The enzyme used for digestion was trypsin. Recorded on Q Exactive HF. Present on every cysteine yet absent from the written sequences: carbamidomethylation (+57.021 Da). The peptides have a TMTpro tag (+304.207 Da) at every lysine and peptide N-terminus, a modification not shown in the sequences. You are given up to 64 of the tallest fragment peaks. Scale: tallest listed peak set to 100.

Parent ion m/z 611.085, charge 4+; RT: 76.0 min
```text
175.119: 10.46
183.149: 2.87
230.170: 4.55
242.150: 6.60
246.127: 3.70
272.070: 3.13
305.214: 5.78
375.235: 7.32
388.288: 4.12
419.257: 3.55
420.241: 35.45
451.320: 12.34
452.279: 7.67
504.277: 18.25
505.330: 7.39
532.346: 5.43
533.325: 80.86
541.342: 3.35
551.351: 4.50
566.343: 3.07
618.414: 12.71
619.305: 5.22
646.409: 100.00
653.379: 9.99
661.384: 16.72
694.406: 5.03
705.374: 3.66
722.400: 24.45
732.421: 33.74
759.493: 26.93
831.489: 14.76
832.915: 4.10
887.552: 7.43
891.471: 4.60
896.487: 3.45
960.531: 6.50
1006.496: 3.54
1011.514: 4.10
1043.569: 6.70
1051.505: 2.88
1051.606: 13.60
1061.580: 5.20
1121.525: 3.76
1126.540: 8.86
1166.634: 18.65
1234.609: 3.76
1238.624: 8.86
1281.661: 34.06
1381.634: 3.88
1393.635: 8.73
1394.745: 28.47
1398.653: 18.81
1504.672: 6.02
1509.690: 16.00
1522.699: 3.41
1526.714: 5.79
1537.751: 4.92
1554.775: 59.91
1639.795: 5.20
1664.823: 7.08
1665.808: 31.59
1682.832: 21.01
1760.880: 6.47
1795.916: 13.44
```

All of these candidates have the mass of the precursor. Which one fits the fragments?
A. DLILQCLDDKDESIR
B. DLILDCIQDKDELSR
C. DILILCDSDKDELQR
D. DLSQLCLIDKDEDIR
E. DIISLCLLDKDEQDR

Candidate A.

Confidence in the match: firm
Fragment annotation:
y1: 175.12
internal LQ: 242.15
intact tag: 305.21
y3: 375.24
b1: 420.24
y4: 504.28
a2: 505.33
b2: 533.33
a3: 618.41
y5: 619.31
b3: 646.41
b4: 759.49
y11-H2O++: 832.92
b5: 887.55
b11-H2O++: 960.53
y6: 1051.61
y7: 1166.63
y8: 1281.66
y9: 1394.75
y10-NH3: 1537.75
y10: 1554.78
y11-H2O: 1664.82
y11-NH3: 1665.81
y11: 1682.83
y12: 1795.92